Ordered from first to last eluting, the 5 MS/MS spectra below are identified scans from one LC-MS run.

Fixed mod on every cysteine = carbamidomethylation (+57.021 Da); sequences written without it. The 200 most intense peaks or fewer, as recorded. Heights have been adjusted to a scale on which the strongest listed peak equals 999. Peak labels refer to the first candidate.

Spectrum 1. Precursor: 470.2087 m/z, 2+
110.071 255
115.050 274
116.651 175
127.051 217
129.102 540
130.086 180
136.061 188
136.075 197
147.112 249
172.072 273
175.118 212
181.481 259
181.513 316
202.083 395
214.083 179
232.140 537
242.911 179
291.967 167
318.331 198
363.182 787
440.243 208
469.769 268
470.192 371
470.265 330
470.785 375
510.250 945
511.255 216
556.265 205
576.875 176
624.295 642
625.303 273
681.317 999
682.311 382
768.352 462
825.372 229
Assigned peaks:
m/z 175.118: y(1) +R
m/z 232.140: y(2) +G
m/z 363.182: y(3) +M
m/z 510.250: y(4) +F
m/z 624.295: y(5) +N
m/z 681.317: y(6) +G
m/z 768.352: y(7) +S
m/z 825.372: y(8) +G
m/z 115.050: b(2) +GG
m/z 172.072: b(3) +G
m/z 202.083: int. GGS
m/z 511.255: y(4) 13C
m/z 625.303: y(5) 13C
Matches: {"GGGSGNFMGR": "99%"}
Source protein: Heterogeneous nuclear ribonucleoprotein A3 (HNRNPA3, P51991)
Neutral mass: 938.403 Da

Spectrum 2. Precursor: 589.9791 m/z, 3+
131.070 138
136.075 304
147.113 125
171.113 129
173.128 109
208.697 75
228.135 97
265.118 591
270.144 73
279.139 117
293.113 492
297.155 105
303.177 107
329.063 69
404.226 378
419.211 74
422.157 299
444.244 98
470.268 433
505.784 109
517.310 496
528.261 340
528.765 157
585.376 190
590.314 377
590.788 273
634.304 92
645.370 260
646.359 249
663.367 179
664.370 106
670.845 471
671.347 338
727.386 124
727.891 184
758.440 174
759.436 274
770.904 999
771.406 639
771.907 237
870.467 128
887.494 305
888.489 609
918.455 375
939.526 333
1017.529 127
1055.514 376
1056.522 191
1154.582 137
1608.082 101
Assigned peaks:
m/z 147.113: y(1) +K
m/z 634.304: y(6)
m/z 918.455: y(9) +GNL
m/z 1055.514: y(10) +H
m/z 528.261: y(10)^2
m/z 1154.582: y(11) +V
m/z 670.845: y(13)^2 +SV
m/z 727.386: y(14)^2 +I
m/z 770.904: y(15)^2 +S
m/z 228.135: b(3) +AGV
m/z 297.155: b(4)-H2O
m/z 528.765: y(10)^2 13C
m/z 671.347: y(13)^2 13C
m/z 727.891: y(14)^2 13C
m/z 771.406: y(15)^2 13C
m/z 771.907: y(15)^2 13C2
m/z 1056.522: y(10) 13C
Matches: {"AGVSISVVHGNLSEEAAK": "90%"}
Source protein: Oxygen-dependent coproporphyrinogen-III oxidase, mitochondrial (CPOX, P36551)
Neutral mass: 1766.915 Da

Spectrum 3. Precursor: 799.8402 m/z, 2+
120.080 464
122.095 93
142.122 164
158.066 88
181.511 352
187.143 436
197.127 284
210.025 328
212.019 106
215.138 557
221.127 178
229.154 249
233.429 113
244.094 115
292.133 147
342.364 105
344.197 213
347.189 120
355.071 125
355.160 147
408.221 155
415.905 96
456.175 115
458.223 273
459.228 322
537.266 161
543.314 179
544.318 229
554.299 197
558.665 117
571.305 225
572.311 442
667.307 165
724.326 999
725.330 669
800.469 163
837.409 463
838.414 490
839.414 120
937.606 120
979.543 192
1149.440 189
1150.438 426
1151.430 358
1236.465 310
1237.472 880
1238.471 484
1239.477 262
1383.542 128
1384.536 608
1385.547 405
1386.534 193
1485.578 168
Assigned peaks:
m/z 1237.472: y(9)
m/z 1384.536: y(10) +F
m/z 1485.578: y(11) +T
m/z 215.138: b(2) +IT
m/z 197.127: b(2)-H2O
m/z 344.197: b(3)-H2O
m/z 187.143: a(2)
m/z 120.080: immonium F
m/z 1238.471: y(9) 13C
m/z 1239.477: y(9) 13C2
m/z 1385.547: y(10) 13C
Matches: {"ITFCCPESWNER": "90%"}
Source protein: E3 ISG15--protein ligase HERC5 (HERC5, Q9UII4)
Neutral mass: 1597.666 Da

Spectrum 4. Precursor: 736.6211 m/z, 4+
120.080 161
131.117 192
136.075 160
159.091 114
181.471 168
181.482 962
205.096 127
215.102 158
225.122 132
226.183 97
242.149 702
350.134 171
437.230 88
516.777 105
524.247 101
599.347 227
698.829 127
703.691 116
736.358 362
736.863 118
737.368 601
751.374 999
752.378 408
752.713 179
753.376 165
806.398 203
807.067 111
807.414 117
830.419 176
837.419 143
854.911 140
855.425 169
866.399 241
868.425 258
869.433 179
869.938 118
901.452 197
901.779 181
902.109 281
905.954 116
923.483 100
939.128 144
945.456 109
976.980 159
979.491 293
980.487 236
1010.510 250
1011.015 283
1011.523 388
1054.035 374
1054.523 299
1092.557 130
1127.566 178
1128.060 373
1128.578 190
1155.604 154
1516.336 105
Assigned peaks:
m/z 751.374: y(7)
m/z 866.399: y(8) +D
m/z 979.491: y(9) +L
m/z 1092.557: y(10) +L
m/z 1010.510: y(18)^2
m/z 1054.035: y(19)^2 +S
m/z 1127.566: y(20)^2 +F
m/z 806.398: y(21)^3 +Y
m/z 868.425: y(23)^3 +DA
m/z 901.452: y(24)^3 +V
m/z 242.149: b(2) +IQ
m/z 837.419: b(7)
m/z 225.122: b(2)-NH3
m/z 215.102: int. VD
m/z 350.134: int. DAY
m/z 120.080: immonium F
m/z 136.075: immonium Y
m/z 752.378: y(7) 13C
m/z 753.376: y(7) 13C2
m/z 901.779: y(24)^3 13C
m/z 902.109: y(24)^3 13C2
m/z 980.487: y(9) 13C
m/z 1011.015: y(18)^2 13C
m/z 1011.523: y(18)^2 13C2
m/z 1128.060: y(20)^2 13C
Matches: {"IQVDAYFSPIHSQLDHLLDPSSFTGR": "90%"}
Source protein: Adenylosuccinate lyase (ADSL, P30566)
Neutral mass: 2942.455 Da

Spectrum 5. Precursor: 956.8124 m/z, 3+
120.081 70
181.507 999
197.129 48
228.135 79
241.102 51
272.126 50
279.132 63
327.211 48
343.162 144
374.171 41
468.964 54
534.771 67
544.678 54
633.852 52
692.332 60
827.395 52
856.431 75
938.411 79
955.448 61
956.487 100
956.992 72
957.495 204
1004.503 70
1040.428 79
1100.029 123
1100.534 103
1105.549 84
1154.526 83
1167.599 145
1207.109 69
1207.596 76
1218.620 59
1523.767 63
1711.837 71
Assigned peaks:
m/z 692.332: y(5)
m/z 1004.503: y(8) +QAL
m/z 1105.549: y(9) +T
m/z 1218.620: y(10) +L
m/z 1523.767: y(13) +GTF
m/z 1711.837: y(15) +TS
m/z 856.431: y(15)^2
m/z 1100.029: y(19)^2
m/z 1207.109: y(21)^2 +TL
m/z 343.162: b(3) +LDN
m/z 120.081: immonium F
m/z 1100.534: y(19)^2 13C
Matches: {"LDNLTLMEINTSGTFLTQALNHMYK": "90%"}
Source protein: DNA replication complex GINS protein PSF2 (GINS2, Q9Y248)
Neutral mass: 2867.415 Da

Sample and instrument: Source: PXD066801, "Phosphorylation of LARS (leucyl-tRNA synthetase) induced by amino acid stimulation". The sample analysed here came from Homo sapiens. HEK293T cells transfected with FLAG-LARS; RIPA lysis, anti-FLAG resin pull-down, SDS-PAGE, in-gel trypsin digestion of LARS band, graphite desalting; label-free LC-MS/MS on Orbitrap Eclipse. Experimental condition: strain: HEK293T; material: cells; genotype: overexpression of FLAG-tagged LARS; extract: anti-FLAG affinity purification, in-gel digest of LARS band. Protease used: trypsin. Spectra were acquired on Orbitrap Eclipse.